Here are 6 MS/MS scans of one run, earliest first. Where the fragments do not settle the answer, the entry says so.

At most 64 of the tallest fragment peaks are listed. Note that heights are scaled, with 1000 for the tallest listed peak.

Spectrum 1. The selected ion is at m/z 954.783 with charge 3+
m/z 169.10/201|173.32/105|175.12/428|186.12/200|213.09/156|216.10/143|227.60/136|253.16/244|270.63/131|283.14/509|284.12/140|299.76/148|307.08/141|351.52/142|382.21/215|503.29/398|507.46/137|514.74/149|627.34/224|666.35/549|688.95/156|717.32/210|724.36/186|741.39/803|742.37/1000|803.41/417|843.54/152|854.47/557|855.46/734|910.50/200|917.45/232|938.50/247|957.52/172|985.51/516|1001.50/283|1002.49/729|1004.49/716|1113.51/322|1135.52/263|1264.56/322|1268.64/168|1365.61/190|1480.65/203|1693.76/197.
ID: LRQLDDIM[Oxidation]PANVN[Deamidated]TEMSNHYNITR (favoured); alternatively LRQ[Deamidated]LDDIM[Oxidation]PANVNTEMSNHYNITR (outside chance)
Source protein: Alanine dehydrogenase (Fjoh_0022, A5FP13)
Interpreted peaks (top candidate): [(741.39, "b(6)"), (1004.49, "y(8)"), (854.47, "b(7)"), (666.35, "y(5)"), (283.14, "internal-PAN"), (175.12, "y(1)"), (803.41, "y(6)"), (503.29, "y(4)"), (1264.56, "y(10)"), (1001.50, "b(8)"), (1135.52, "y(9)"), (253.16, "b(2)-NH3"), (917.45, "y(7)"), (382.21, "internal-PANV"), (1480.65, "y(12)"), (169.10, "internal-PA"), (186.12, "y(3)-H2O²⁺"), (1693.76, "y(14)"), (1365.61, "y(11)"), (724.36, "b(6)-NH3")]

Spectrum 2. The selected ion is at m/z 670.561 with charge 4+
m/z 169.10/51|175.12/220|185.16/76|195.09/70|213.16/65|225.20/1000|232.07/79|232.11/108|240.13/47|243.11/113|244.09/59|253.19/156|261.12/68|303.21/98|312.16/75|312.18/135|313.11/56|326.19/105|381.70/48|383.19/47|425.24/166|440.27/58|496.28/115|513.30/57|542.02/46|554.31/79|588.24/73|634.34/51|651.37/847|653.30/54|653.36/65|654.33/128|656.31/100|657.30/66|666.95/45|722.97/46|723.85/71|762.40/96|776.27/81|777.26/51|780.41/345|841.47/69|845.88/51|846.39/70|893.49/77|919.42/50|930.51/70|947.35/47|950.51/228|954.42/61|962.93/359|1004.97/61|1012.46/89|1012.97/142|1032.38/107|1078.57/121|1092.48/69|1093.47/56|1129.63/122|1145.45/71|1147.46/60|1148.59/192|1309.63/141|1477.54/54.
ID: [Delta:H(2)C(2)]-LLGDAC[Carbamidomethyl]VSFDEHC[Carbamidomethyl]AQGIEPNHKR (probable)
Mods: an acetaldehyde adduct on the N-terminus, carbamidomethylation on C6 and carbamidomethylation on C13
Calculated mass: 2678.2330 Da
Share of listed intensity explained: 67%
Source protein: Fumarate hydratase class II (fumC, A5FAJ1)
Order not fixed by the main ion series: L1-L2, G3-D4, D10-E11, C13-A14
Interpreted peaks: [(225.20, "a(2)"), (651.37, "y(5)"), (962.93, "y(16)²⁺"), (780.41, "y(6)"), (950.51, "y(8)"), (175.12, "y(1)"), (425.24, "b(4)"), (253.19, "b(2)"), (1012.97, "y(17)²⁺ M+1"), (1309.63, "y(11)"), (1078.57, "y(9)"), (496.28, "b(5)"), (326.19, "y(5)²⁺"), (656.31, "b(6)"), (303.21, "y(2)"), (762.40, "y(6)-H2O"), (1012.46, "y(17)²⁺"), (554.31, "y(4)"), (232.07, "internal-AC[Carbamidomethyl]"), (893.49, "y(7)"), (723.85, "y(12)²⁺"), (846.39, "y(14)²⁺ M+1"), (1092.48, "y(18)²⁺"), (954.42, "y(16)-NH3²⁺"), (244.09, "internal-GDA"), (440.27, "y(3)"), (634.34, "y(5)-NH3"), (845.88, "y(14)²⁺"), (919.42, "y(15)²⁺"), (381.70, "y(6)-H2O²⁺")]

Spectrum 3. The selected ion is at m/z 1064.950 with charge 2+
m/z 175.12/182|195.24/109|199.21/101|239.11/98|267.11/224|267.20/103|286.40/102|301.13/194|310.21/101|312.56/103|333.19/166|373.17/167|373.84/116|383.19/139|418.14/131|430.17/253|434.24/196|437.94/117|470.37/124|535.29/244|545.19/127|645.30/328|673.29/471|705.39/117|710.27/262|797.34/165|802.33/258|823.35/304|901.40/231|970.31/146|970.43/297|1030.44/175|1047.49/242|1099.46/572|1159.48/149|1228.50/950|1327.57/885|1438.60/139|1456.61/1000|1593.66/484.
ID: KDEYHEVEEFIC[Propionamide]NSC[Carbamidomethyl]R (favoured)
Interpreted peaks: [(1456.61, "y(11)"), (1228.50, "y(9)"), (1327.57, "y(10)"), (1099.46, "y(8)"), (673.29, "b(5)"), (645.30, "a(5)"), (823.35, "y(6)"), (970.43, "y(7)"), (710.27, "y(5)"), (802.33, "b(6)"), (430.17, "internal-EYH"), (901.40, "b(7)"), (267.11, "internal-HE"), (301.13, "internal-YH"), (175.12, "y(1)"), (1030.44, "b(8)"), (373.17, "b(3)"), (797.34, "b(12)²⁺"), (1159.48, "b(9)"), (1438.60, "y(11)-H2O"), (545.19, "internal-DEYH"), (239.11, "internal-HE-CO")]

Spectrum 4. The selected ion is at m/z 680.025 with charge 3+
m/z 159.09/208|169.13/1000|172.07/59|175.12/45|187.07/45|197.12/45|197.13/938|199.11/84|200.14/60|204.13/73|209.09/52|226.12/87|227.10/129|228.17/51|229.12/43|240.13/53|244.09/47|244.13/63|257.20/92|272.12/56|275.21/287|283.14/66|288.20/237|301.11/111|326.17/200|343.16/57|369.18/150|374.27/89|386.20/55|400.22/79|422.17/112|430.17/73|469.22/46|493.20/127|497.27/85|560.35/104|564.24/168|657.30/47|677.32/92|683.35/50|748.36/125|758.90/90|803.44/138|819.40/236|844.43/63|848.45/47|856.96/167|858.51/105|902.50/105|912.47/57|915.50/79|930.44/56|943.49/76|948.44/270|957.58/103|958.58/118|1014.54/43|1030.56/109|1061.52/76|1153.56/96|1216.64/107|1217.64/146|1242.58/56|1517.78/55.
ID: [Delta:H(2)C(2)]-VAEPVGDKWQVNEWVKK (probable)
Mods: an acetaldehyde adduct on the N-terminus
Calculated mass: 2037.0684 Da
Share of listed intensity explained: 61%
Source protein: 2,3,4,5-tetrahydropyridine-2,6-dicarboxylate N-succinyltransferase (Fjoh_2524, A5FGW7)
Order not fixed by the main ion series: V1-A2, P4-V5, G6-K8, N12-E13
Interpreted peaks: [(169.13, "a(2)"), (197.13, "b(2)"), (275.21, "y(2)"), (159.09, "imm W"), (326.17, "b(3)"), (856.96, "y(14)²⁺"), (369.18, "internal-PVGD"), (1217.64, "y(9) M+1"), (803.44, "y(6)"), (227.10, "internal-EP"), (1030.56, "y(8)"), (1216.64, "y(9)"), (902.50, "y(7)"), (560.35, "y(4)"), (257.20, "y(2)-H2O"), (758.90, "y(12)²⁺"), (374.27, "y(3)"), (497.27, "internal-PVGDK"), (199.11, "internal-EP-CO"), (400.22, "internal-VGDK"), (430.17, "internal-NEW"), (244.13, "internal-DK"), (912.47, "y(15)-H2O²⁺"), (343.16, "internal-VNE"), (272.12, "internal-VGD"), (209.09, "internal-EP-H2O"), (228.17, "internal-VK"), (683.35, "internal-PVGDKW"), (244.09, "internal-NE"), (848.45, "y(14)-NH3²⁺")]

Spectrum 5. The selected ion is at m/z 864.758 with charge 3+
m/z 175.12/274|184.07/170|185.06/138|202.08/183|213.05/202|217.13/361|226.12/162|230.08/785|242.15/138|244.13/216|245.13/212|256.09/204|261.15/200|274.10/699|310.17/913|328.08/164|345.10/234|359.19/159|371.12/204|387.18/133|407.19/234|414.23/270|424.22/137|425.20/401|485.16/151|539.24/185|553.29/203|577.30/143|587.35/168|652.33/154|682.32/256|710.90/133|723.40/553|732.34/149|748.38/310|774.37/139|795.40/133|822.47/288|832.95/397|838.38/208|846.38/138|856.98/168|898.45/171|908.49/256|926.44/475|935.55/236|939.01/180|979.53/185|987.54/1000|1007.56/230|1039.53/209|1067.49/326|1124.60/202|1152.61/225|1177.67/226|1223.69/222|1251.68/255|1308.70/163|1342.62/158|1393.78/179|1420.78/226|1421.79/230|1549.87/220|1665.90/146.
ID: NDDGTDPFPANRNEILVGLKDYK selected as M+1 (secure)
Mods: none
Calculated mass: 2590.2663 Da
Share of listed intensity explained: 48%
Source protein: Heavy metal efflux pump, CzcA family (Fjoh_4482, A5FBD3)
Order not fixed by the main ion series: N1-D2, G4-D6, F8-I15, G18-L19, Y22-K23
Interpreted peaks: [(987.54, "y(17)²⁺"), (310.17, "y(2)"), (230.08, "b(2)"), (274.10, "internal-DGT"), (723.40, "y(6)"), (425.20, "y(3)"), (217.13, "internal-PF-CO"), (822.47, "y(7)"), (414.23, "internal-GLKD"), (682.32, "internal-PANRNE"), (935.55, "y(8)"), (407.19, "y(3)-H2O"), (345.10, "b(3)"), (244.13, "internal-KD"), (245.13, "internal-PF"), (256.09, "internal-DGT-H2O"), (553.29, "y(4)"), (213.05, "b(2)-NH3"), (202.08, "a(2)"), (939.01, "y(16)²⁺"), (328.08, "b(3)-NH3"), (485.16, "b(5)-H2O")]

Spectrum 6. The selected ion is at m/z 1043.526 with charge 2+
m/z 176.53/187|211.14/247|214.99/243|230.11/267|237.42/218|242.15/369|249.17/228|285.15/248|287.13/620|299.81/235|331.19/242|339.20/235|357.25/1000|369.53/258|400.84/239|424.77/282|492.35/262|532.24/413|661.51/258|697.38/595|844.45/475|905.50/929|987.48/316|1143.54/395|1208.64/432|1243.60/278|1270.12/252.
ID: TQGLSDYLHQVFPNEPLK (probable)
Mods: none
Calculated mass: 2085.0531 Da
Share of listed intensity explained: 39%
Source protein: Phosphoglucomutase/phosphomannomutase alpha/beta/alpha domain I (Fjoh_0112, A5FNR5)
Order not fixed by the main ion series: T1-Q2, L4-L8, H9-Q10, P13-E15, P16-K18
Interpreted peaks: [(357.25, "y(3)"), (287.13, "b(3)"), (697.38, "y(6)"), (844.45, "y(7)"), (1208.64, "y(10)"), (1143.54, "b(10)"), (230.11, "b(2)")]

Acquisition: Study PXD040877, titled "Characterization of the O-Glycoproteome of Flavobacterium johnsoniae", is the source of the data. The specimen is from Flavobacterium johnsoniae UW101. Recorded for this sample: strain: UW101; material: soluble fraction; extract: SDS-PAGE gel bands, trypsin digest. The enzyme used for digestion was trypsin. Acquisition was done on Orbitrap Fusion Lumos.